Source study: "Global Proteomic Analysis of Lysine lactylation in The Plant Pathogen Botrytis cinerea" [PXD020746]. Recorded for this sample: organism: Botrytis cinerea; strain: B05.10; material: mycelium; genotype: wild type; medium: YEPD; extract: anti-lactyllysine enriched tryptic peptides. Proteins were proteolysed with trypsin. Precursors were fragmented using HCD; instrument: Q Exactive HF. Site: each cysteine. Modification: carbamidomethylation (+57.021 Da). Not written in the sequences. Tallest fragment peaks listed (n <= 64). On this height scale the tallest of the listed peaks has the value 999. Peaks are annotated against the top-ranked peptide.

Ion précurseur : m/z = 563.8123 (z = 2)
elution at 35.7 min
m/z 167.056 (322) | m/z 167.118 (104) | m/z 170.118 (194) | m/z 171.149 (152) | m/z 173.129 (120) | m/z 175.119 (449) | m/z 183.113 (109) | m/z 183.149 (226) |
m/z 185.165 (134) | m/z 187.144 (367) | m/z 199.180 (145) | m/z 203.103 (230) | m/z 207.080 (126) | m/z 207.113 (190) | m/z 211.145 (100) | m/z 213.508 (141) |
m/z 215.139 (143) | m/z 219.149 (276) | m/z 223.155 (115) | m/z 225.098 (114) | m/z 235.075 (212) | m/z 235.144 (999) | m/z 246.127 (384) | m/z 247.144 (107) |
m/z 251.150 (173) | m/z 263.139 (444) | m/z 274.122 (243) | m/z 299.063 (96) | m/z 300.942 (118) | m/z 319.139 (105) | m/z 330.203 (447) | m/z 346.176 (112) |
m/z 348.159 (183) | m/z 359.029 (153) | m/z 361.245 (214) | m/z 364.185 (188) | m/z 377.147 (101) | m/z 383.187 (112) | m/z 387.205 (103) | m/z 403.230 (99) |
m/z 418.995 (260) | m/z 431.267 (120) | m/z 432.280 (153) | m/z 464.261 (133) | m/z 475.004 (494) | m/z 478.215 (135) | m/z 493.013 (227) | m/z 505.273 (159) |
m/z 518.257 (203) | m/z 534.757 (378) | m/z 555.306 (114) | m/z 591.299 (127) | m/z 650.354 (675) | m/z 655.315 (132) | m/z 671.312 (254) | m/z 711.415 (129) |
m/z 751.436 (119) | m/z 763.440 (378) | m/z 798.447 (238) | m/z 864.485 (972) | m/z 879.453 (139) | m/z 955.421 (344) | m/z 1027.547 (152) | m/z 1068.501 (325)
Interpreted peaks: y2 (361.245) | y3 (432.280) | y5 (650.354) | y6 (763.440) | y7 (864.485) | y8 (1027.547) | b2 (263.139) | b3 (364.185) | y8-H2O++ (505.273) | b3-H2O (346.176) | a2 (235.144)
Interpretation: VYTLSMAK[hydroxyisobutyryl]K (confidence 85%)
Mods: hydroxyisobutyrylation on K8 | Molecular formula: C51H87N11O15S | Calculated mass: 1125.6104 Da | Precursor mass error: -0.3 ppm | Explained intensity: 30% | Bond coverage: 6 of 8 | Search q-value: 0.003 | Observed mass: 1125.610 Da